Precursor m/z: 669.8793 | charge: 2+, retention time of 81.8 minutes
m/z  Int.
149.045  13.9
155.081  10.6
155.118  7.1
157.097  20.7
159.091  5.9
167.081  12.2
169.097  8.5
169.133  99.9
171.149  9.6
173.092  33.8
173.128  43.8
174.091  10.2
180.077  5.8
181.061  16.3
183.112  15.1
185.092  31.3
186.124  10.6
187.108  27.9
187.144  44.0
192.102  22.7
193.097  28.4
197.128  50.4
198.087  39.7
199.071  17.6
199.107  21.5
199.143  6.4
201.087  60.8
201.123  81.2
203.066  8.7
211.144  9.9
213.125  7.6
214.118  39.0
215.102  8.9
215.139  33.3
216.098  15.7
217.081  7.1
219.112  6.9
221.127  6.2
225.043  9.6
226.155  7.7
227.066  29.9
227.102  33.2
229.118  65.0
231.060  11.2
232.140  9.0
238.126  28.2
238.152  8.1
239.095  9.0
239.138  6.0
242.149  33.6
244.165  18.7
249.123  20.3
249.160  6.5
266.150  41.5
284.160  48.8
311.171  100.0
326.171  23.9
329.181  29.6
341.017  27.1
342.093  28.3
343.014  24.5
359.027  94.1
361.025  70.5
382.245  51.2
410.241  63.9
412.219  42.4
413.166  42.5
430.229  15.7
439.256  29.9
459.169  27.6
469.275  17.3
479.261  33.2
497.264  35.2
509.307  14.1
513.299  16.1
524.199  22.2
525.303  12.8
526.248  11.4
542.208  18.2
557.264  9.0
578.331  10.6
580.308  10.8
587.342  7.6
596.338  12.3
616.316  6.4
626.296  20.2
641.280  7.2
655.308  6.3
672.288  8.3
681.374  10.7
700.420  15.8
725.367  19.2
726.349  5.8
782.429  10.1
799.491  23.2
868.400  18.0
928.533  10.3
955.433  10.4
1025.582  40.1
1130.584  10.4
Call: AELPEVLLETPK
ID confidence: very likely
Calculated monoisotopic mass: 1337.7442 Da; Intensity explained: 10%; Cleavages seen: 7 of 11; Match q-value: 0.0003; Organism: Priestia megaterium
Ions assigned: y2 244.165, y5 587.342, y6 700.420, y7 799.491, y8 928.533, y9 1025.582, y9^2 513.299, b2 201.087, y2-H2O 226.155, a2 173.092

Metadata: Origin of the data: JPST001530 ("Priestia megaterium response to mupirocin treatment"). Species: Priestia megaterium NBRC 15308 = ATCC 14581. Experimental condition: strain: NBRC 15308 (ATCC 14581). Digestion of the proteins employed trypsin. Analysis was carried out on Q Exactive.